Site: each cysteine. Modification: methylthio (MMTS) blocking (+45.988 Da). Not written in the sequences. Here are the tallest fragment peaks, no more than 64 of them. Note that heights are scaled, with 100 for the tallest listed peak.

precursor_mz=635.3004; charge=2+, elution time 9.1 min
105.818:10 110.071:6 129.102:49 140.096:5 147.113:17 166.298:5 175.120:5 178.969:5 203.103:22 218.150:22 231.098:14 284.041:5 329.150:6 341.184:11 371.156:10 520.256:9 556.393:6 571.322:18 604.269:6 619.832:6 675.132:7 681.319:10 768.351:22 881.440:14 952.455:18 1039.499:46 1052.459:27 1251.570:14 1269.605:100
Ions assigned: 129.102 y1-H2O, 147.113 y1, 203.103 a2, 218.150 y2, 231.098 b2, 371.156 b4-H2O, 520.256 y10++, 681.319 y6, 768.351 y7, 881.440 y8, 1039.499 y10, 1052.459 b10
Peptide: TESAISPQTDAK and a sodium ion in place of a proton (+21.982 Da), position not fixed by the fragments
Reliability: 90%
Observed mass: 1268.586 Da

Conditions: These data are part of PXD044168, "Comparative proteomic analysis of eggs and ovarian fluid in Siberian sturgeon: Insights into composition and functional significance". Species: Acipenser baerii. Digest: trypsin. Run on Orbitrap Exploris 480.